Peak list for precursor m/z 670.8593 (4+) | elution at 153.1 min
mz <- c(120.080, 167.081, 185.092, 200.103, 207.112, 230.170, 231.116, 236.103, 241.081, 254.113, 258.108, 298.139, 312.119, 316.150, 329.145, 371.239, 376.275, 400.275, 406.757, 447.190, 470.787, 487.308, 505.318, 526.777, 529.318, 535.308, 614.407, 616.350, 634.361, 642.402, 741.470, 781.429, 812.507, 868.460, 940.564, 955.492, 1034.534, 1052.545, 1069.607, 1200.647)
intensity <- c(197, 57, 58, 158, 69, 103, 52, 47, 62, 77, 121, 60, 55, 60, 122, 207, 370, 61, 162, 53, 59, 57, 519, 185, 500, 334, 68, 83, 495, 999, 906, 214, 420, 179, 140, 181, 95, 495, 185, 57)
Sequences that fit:
1. [TMT6plex]-AVEIVAQEMVTDLPSSFEEK[TMT6plex], probability 99%
Elemental formula: C113[13C]8H196N24[15N]2O39S | Monoisotopic mass: 2679.4083 Da | Precursor error: -0.1 ppm | Cleavages seen: 15 of 19 | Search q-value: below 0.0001 | Source protein: Sterol carrier protein 2 (SCP2, A0ABI7ZBT2) | Residues: 269-288 | Organism: Felis catus | Residues whose order the peaks leave open: A1-V2, V10-L13
Assignments: 120.080: imm F | 167.081: PS-18 internal | 185.092: PS internal | 200.103: AQ internal | 230.170: cleaved tag | 231.116: MV internal | 258.108: QE internal | 298.139: VTD-18 internal | 316.150: VTD internal | 329.145: AQE internal | 376.275: y1 | 400.275: b2 | 447.190: MVTD internal | 487.308: y2-18 | 505.318: y2 | 526.777: y7(2+) | 529.318: b3 | 614.407: a4 | 616.350: y3-18 | 634.361: y3 | 642.402: b4 | 741.470: b5 | 781.429: y4 | 812.507: b6 | 868.460: y5 | 940.564: b7 | 955.492: y6 | 1034.534: y7-18 | 1052.545: y7 | 1069.607: b8 | 1200.647: b9

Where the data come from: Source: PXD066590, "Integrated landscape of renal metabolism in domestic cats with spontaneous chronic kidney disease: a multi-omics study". Species: Felis catus. Recorded for this sample: material: kidney medulla. Digestion was done with trypsin. Run on Orbitrap Fusion Lumos.